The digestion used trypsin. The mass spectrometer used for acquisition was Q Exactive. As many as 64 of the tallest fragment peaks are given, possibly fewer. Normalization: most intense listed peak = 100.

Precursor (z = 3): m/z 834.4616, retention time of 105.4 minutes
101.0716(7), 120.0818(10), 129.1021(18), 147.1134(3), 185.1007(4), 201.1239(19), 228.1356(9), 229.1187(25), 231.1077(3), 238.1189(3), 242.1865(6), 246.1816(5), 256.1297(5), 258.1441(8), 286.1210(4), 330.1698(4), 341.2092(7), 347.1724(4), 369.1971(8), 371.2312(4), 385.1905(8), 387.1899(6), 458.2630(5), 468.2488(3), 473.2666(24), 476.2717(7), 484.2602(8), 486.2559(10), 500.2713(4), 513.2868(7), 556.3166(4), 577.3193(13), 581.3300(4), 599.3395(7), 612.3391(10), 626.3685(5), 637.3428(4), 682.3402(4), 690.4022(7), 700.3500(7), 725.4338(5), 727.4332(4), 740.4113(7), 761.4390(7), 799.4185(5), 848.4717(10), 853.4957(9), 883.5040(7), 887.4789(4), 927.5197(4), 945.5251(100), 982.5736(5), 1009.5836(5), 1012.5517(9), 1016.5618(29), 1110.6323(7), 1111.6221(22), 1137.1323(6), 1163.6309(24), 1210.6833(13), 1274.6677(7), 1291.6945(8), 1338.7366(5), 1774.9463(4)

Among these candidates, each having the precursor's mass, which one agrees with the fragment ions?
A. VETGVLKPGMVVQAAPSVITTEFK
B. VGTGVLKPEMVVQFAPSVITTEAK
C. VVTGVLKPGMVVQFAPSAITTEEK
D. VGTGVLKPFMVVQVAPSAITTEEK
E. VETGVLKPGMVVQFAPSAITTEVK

Selected: E, VETGVLKPGMVVQFAPSAITTEVK. Matched b and y fragment ions: 16 for A, 14 for B, 2 for C, 3 for D and 25 for E.

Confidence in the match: 0.99
Annotation:
101.0716  immonium Q
120.0818  immonium F
129.1021  y1-H2O
147.1134  y1
201.1239  a2
228.1356  internal VQ
229.1187  b2
238.1189  internal APS-H2O
242.1865  internal LK
246.1816  y2
256.1297  internal APS
258.1441  internal TGV
286.1210  internal PGM
330.1698  b3
347.1724  internal QFA
371.2312  internal TGVL
385.1905  internal PGMV
387.1899  b4
458.2630  y4-H2O
468.2488  b5-H2O
473.2666  y9^2
476.2717  y4
484.2602  internal PGMVV
486.2559  b5
500.2713  y10-NH3^2
556.3166  b11^2
577.3193  y5
581.3300  b6-H2O
599.3395  b6
637.3428  y12-H2O^2
690.4022  y6
727.4332  b7
761.4390  y7
848.4717  y8
927.5197  y9-H2O
945.5251  y9
1012.5517  b10
1016.5618  y10
1111.6221  b11
1137.1323  y22^2
1163.6309  y11
1210.6833  b12
1274.6677  y12-NH3
1291.6945  y12
1338.7366  b13
1774.9463  y17